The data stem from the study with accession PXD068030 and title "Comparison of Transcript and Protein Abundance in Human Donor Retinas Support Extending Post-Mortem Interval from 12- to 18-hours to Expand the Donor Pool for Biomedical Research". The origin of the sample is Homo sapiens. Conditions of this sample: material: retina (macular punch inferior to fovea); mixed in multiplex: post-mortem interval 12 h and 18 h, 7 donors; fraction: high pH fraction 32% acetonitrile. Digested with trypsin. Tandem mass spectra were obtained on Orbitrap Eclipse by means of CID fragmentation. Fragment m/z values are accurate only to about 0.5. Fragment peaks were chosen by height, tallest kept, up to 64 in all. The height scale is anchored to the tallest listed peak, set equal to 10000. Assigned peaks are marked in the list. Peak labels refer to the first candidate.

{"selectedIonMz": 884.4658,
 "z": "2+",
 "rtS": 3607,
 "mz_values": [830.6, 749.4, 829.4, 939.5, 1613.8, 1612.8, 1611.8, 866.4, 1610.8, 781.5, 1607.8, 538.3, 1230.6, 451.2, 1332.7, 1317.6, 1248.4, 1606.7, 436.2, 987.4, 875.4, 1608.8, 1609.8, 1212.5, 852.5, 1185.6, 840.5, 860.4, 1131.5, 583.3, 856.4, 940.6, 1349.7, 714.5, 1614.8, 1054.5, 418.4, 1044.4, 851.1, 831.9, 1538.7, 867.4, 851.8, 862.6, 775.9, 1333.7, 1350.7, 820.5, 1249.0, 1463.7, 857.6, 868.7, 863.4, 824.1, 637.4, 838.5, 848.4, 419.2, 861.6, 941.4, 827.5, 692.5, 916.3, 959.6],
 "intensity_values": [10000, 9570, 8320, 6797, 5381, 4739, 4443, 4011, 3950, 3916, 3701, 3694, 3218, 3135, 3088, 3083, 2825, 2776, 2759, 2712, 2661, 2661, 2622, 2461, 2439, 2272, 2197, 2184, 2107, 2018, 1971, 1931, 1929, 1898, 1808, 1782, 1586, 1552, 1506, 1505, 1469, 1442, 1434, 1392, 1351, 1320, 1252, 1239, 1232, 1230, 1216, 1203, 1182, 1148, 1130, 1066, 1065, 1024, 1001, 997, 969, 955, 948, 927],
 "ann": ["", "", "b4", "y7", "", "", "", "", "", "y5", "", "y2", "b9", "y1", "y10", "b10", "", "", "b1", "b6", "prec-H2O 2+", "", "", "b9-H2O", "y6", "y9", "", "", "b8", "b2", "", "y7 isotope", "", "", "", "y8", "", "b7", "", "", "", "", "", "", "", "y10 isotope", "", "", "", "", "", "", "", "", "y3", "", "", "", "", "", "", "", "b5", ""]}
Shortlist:
* [TMTpro]-MFMDSAGSVSK[TMTpro] (almost certain)
Error: -1.2 ppm | From protein: Erlin-2 (ERLIN2, O94905) | Taxon: Homo sapiens | Cleavage: one end was not made by the enzyme | Order not fixed by the main ion series: none